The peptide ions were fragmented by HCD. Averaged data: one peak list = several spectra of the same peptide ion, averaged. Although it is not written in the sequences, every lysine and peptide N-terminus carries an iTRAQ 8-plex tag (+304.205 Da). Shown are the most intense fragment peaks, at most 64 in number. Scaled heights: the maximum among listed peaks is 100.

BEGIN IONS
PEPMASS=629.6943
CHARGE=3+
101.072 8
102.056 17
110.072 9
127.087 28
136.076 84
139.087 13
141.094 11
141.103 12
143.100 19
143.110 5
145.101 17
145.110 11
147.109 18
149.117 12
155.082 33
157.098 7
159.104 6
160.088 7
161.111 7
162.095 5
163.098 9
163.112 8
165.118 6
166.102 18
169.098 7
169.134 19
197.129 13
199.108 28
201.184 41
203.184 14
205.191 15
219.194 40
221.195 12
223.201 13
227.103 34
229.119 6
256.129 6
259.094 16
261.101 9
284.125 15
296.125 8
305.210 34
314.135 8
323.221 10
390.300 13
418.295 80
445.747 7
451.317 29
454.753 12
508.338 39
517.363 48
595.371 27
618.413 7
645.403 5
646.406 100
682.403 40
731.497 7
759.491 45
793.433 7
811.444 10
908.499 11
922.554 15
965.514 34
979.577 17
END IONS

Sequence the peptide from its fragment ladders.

The 3+ precursor at m/z 629.6943 corresponds to a neutral mass of 1886.061 Da.

y-ion ladder, read starting at the C-terminus, from H2O plus a proton (19.018):
y1 451.317: +432.299 = K(+304.21)
y2 508.338: +57.021 = G
y3 595.371: +87.033 = S
y4 682.403: +87.032 = S
y5 811.444: +129.041 = E
y6 908.499: +97.055 = P
y7 965.514: +57.015 = G
Gap from the last y ion to MH+: 921.55 = a gap (residues unknown)

b ions: N-terminus first, starting mass one proton (1.007):
b1 418.295: +417.288 = L/I with the terminal +304.21
b2 517.363: +99.068 = V
b3 646.406: +129.043 = E
b4 759.491: +113.085 = L/I
b5 922.554: +163.063 = Y
b6 979.577: +57.023 = G

The match is the peptide IVEIYGPESSGK. Its calculated mass is 1886.061 Da. The masses do not tell L from I, so that choice is not read from the ladders.

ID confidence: 99%
Annotated peaks: 646.406 (b3); 136.076 (immonium Y); 418.295 (b1); 517.363 (b2); 759.491 (b4); 682.403 (y4); 508.338 (y2); 227.103 (int PE); 965.514 (y7); 305.210 (whole tag); 155.082 (int GP); 451.317 (y1); 199.108 (int PE-CO); 127.087 (int GP-CO); 595.371 (y3); 102.056 (immonium E); 979.577 (b6); 284.125 (int GPE); 922.554 (b5); 390.300 (a1); 454.753 (y6++); 908.499 (y6); 811.444 (y5); 314.135 (int PES); 296.125 (int PES-H2O); 445.747 (y6-H2O++); 793.433 (y5-H2O); 618.413 (a3); 731.497 (a4); 229.119 (int VE)